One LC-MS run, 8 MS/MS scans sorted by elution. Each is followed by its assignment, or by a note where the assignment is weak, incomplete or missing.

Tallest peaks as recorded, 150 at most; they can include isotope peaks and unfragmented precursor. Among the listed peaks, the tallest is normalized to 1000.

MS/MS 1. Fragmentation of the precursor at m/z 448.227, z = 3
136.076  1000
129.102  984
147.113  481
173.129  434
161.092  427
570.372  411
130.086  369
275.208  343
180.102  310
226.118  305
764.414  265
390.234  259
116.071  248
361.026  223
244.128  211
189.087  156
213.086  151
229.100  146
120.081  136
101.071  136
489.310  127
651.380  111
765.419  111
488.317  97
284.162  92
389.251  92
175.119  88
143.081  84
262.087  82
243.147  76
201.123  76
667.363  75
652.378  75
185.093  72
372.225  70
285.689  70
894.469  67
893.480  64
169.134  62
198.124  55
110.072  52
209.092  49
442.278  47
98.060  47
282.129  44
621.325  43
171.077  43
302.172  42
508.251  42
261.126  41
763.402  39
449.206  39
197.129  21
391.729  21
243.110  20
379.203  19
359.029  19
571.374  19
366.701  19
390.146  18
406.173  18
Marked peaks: 147.11 -> y1; 275.21 -> y2; 389.25 -> y3; 488.32 -> y4; 651.38 -> y5; 894.47 -> y7; 189.09 -> b2; 302.17 -> b3; 129.10 -> y1-H2O; 130.09 -> y1-NH3; 372.23 -> y3-NH3; 171.08 -> b2-H2O; 284.16 -> b3-H2O; 161.09 -> a2; 101.07 -> imm. Q; 136.08 -> imm. Y; 652.38 -> y5 13C
Match: TSLM(+15.99)N(+0.98)QYVNKK
How sure: possible
Other contenders: TSLM(+15.99)NQ(+0.98)YVNKK, unlikely; TSLM(+15.99)NQYVN(+0.98)KK, unlikely
Observed mass: 1341.659 Da

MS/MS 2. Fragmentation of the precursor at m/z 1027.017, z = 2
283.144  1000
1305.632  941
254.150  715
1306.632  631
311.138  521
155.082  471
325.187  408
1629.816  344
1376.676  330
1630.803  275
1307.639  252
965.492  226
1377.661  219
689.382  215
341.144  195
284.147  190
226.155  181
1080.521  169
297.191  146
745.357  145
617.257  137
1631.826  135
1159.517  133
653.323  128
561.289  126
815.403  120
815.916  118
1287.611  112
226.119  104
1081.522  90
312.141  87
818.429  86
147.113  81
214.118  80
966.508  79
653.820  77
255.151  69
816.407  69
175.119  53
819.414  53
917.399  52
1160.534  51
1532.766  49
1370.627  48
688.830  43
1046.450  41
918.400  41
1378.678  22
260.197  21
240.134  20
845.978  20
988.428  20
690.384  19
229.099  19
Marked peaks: 147.11 -> y1; 260.20 -> y2; 561.29 -> y5; 689.38 -> y6; 818.43 -> y7; 965.49 -> y8; 1080.52 -> y9; 1305.63 -> y11; 653.32 -> y11++; 1376.68 -> y12; 688.83 -> y12++; 1532.77 -> y14; 1629.82 -> y15; 815.40 -> y15++; 311.14 -> b2; 1287.61 -> y11-H2O; 283.14 -> a2; 155.08 -> internal-PG; 226.12 -> internal-PQ; 254.15 -> internal-PGV; 325.19 -> internal-PGVA; 341.14 -> internal-PQD; 617.26 -> internal-PQDFE; 745.36 -> internal-PQDFEK; 255.15 -> internal-PGV 13C; 284.15 -> a2 13C; 312.14 -> b2 13C; 653.82 -> y11++ 13C; 690.38 -> y6 13C; 1081.52 -> y9 13C; 1306.63 -> y11 13C; 1307.64 -> y11 13C2
Match: FYLPGVAPQDFEKGDELK
How sure: confident
Other contenders: none close
Cleavages seen: 12 of 17
Observed mass: 2052.019 Da

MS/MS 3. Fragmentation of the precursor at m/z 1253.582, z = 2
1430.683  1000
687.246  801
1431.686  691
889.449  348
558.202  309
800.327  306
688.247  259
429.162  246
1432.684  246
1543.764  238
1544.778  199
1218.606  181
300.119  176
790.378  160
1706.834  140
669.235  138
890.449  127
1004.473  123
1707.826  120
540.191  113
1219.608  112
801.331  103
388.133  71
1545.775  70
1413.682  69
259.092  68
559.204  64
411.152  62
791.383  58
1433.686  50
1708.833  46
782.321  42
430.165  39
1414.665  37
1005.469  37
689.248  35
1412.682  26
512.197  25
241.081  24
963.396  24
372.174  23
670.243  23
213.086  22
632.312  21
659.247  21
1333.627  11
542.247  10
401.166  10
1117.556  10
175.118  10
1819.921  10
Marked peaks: 175.12 -> y1; 632.31 -> y5; 790.38 -> y7; 889.45 -> y8; 1004.47 -> y9; 1117.56 -> y10; 1218.61 -> y11; 1333.63 -> y12; 1430.68 -> y13; 1543.76 -> y14; 1706.83 -> y15; 1819.92 -> y16; 300.12 -> b3; 429.16 -> b4; 558.20 -> b5; 687.25 -> b6; 800.33 -> b7; 963.40 -> b8; 1412.68 -> y13-H2O; 411.15 -> b4-H2O; 540.19 -> b5-H2O; 669.24 -> b6-H2O; 782.32 -> b7-H2O; 401.17 -> a4; 659.25 -> a6; 213.09 -> internal-PD; 241.08 -> internal-EE-H2O; 259.09 -> internal-EE; 372.17 -> internal-EEL; 388.13 -> internal-EEE; 542.25 -> internal-PDTID; 430.17 -> b4 13C; 559.20 -> b5 13C; 670.24 -> b6-H2O 13C; 688.25 -> b6 13C; 689.25 -> b6 13C2; 791.38 -> y7 13C; 801.33 -> b7 13C; 890.45 -> y8 13C; 1005.47 -> y9 13C; 1219.61 -> y11 13C; 1431.69 -> y13 13C; 1432.68 -> y13 13C2; 1433.69 -> y13 13C3; 1544.78 -> y14 13C; 1545.78 -> y14 13C2; 1707.83 -> y15 13C; 1708.83 -> y15 13C2
Match: (+26.02)-SGEEEELYLPDTIDVGTSNQQR
How sure: probable
Other contenders: none close
Cleavages seen: 15 of 21
Observed mass: 2505.149 Da

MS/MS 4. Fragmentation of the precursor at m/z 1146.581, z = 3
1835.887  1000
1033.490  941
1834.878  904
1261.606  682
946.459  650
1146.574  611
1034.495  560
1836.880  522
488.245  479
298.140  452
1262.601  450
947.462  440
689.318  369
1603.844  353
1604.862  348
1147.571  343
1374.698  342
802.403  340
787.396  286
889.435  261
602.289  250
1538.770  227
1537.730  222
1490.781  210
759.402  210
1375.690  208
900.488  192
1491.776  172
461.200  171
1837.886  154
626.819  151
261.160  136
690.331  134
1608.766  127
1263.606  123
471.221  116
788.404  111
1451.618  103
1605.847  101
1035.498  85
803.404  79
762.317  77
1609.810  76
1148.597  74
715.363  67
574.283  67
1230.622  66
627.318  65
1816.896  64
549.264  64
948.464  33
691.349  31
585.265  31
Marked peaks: 488.25 -> y4; 602.29 -> y5; 715.36 -> y6; 802.40 -> y7; 889.44 -> y8; 946.46 -> y9; 1033.49 -> y10; 1261.61 -> y12; 1374.70 -> y13; 1537.73 -> y14; 1608.77 -> y15; 1834.88 -> y17; 261.16 -> b2; 1490.78 -> b15; 1603.84 -> b16; 471.22 -> y4-NH3; 585.27 -> y5-NH3; 1146.57 -> parent+++; 298.14 -> internal-PEA; 461.20 -> internal-PEAY; 574.28 -> internal-PEAYL; 803.40 -> y7 13C; 947.46 -> y9 13C; 948.46 -> y9 13C2; 1034.50 -> y10 13C; 1035.50 -> y10 13C2; 1262.60 -> y12 13C; 1263.61 -> y12 13C2; 1375.69 -> y13 13C; 1491.78 -> b15 13C; 1835.89 -> y17 13C; 1836.88 -> y17 13C2; 1837.89 -> y17 13C3
Match: IFNGSGKPIDN(-17.03)GPPILPEAYLDISGSSINPSER
How sure: unlikely
Other contenders: IFN(-17.03)GSGKPIDNGPPILPEAYLDISGSSINPSER, unlikely
Observed mass: 3436.721 Da

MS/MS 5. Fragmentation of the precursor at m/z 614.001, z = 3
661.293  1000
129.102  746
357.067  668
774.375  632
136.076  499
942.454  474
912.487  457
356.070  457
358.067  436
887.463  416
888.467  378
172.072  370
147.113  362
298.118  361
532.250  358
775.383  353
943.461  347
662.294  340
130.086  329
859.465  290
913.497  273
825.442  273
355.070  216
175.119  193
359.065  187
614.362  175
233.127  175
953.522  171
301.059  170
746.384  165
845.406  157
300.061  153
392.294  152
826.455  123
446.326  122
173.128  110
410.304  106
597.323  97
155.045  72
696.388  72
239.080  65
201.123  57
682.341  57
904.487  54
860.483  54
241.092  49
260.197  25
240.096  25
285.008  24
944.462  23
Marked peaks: 147.11 -> y1; 260.20 -> y2; 597.32 -> y5; 696.39 -> y6; 825.44 -> y7; 953.52 -> y8; 532.25 -> b4; 661.29 -> b5; 774.38 -> b6; 887.46 -> b7; 129.10 -> y1-H2O; 130.09 -> y1-NH3; 746.38 -> a6; 859.47 -> a7; 136.08 -> imm. Y; 662.29 -> b5 13C; 775.38 -> b6 13C; 888.47 -> b7 13C
Match: (+26.02)-ARYDEIIKEVSSYLK
How sure: likely
Other contenders: none close
Observed mass: 1838.981 Da

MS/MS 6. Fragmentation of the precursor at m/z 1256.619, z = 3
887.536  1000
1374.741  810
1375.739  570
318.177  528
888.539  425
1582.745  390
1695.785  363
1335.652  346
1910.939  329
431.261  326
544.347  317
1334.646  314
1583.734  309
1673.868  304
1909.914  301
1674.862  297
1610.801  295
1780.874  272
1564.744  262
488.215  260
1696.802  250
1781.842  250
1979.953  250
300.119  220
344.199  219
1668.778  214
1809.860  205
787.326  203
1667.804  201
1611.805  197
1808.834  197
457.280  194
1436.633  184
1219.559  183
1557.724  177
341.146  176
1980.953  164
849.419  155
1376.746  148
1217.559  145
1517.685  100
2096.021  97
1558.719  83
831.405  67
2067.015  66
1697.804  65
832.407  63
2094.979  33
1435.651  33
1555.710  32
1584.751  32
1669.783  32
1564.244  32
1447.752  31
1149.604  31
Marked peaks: 318.18 -> y3; 431.26 -> y4; 544.35 -> y5; 887.54 -> y8; 1374.74 -> y12; 1673.87 -> y15; 1435.65 -> b11; 1695.79 -> b13; 1808.83 -> b14; 2094.98 -> b17; 1780.87 -> a14; 300.12 -> internal-PSD; 341.15 -> internal-PEN; 344.20 -> internal-PFV; 457.28 -> internal-PFVL; 488.22 -> internal-PENF; 888.54 -> y8 13C; 1375.74 -> y12 13C; 1376.75 -> y12 13C2; 1674.86 -> y15 13C; 1696.80 -> b13 13C; 1697.80 -> b13 13C2
Match: SFENLNNW(+15.99)REEFLIQASPSDPENFPFVLIGNK
How sure: unlikely
Other contenders: none close
Observed mass: 3766.835 Da

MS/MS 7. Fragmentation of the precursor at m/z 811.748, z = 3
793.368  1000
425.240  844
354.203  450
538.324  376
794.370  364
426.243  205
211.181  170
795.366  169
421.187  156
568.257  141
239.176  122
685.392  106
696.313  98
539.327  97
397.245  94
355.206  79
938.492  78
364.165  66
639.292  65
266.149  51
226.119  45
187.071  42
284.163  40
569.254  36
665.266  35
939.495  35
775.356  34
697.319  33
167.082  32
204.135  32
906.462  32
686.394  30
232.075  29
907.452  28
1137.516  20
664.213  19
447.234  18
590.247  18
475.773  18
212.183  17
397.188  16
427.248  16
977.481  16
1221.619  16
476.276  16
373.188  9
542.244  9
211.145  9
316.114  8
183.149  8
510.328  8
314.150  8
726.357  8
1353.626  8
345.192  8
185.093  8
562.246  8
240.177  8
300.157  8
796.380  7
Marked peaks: 204.14 -> y2; 364.17 -> y3; 421.19 -> y4; 568.26 -> y5; 639.29 -> y6; 696.31 -> y7; 793.37 -> y8; 397.19 -> y8++; 977.48 -> y10; 1137.52 -> y11; 239.18 -> b2; 354.20 -> b3; 425.24 -> b4; 538.32 -> b5; 685.39 -> b6; 211.18 -> a2; 397.25 -> a4; 510.33 -> a5; 167.08 -> internal-PS-H2O; 183.15 -> internal-IP-CO; 185.09 -> internal-PS; 187.07 -> internal-DA; 211.15 -> internal-IP; 226.12 -> internal-PGA; 232.08 -> internal-C(+57.02)A; 266.15 -> internal-PSV-H2O; 284.16 -> internal-PSV; 300.16 -> internal-LDA; 373.19 -> internal-PGAF; 212.18 -> a2 13C; 240.18 -> b2 13C; 355.21 -> b3 13C; 426.24 -> b4 13C; 427.25 -> b4 13C2; 539.33 -> b5 13C; 686.39 -> b6 13C; 697.32 -> y7 13C; 794.37 -> y8 13C; 795.37 -> y8 13C2
Match: (+26.02)-VLDALFPSVLGGTC(+57.02)AIPGAFGC(+57.02)GK
How sure: probable
Other contenders: none close
Cleavages seen: 14 of 23
Observed mass: 2432.222 Da

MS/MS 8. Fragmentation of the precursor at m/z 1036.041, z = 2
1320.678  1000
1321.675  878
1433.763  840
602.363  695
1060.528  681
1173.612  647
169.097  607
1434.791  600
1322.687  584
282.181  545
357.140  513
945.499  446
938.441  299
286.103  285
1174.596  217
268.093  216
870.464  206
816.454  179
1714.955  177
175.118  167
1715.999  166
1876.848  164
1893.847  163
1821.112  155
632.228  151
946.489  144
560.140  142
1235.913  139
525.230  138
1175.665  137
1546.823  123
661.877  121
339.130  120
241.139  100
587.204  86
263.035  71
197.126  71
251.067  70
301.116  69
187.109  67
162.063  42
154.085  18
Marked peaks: 175.12 -> y1; 602.36 -> y6; 816.45 -> y8; 945.50 -> y9; 1060.53 -> y10; 1173.61 -> y11; 1320.68 -> y12; 1433.76 -> y13; 286.10 -> b2; 357.14 -> b3; 525.23 -> b5; 268.09 -> b2-H2O; 339.13 -> b3-H2O; 169.10 -> internal-AP; 282.18 -> internal-PAI; 1321.68 -> y12 13C; 1322.69 -> y12 13C2
Match: (+42.01)-ENAPAIIFIDEVDAIATAR
How sure: likely
Other contenders: none close
Observed mass: 2070.067 Da

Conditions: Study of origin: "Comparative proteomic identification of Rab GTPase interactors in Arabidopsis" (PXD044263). This sample is of Arabidopsis thaliana origin. Liquid-grown seedling roots treated with NAA; DTSSP crosslinking, microsome solubilisation in CHAPS, anti-GFP magnetic bead co-IP; short SDS-PAGE, in-gel trypsin digestion; C18 nanoLC 60 min gradient, Q Exactive HF, top-12 HCD. Sample details: strain: Col-0; material: roots; treatment: naphthyl acetic acid; dose: 5 µM; time: 3 days after treatment (17 days growth); medium: 0.3x Murashige and Skoog, 1% sucrose, liquid; extract: anti-GFP co-immunoprecipitation of crosslinked microsomes. Proteolysis: trypsin.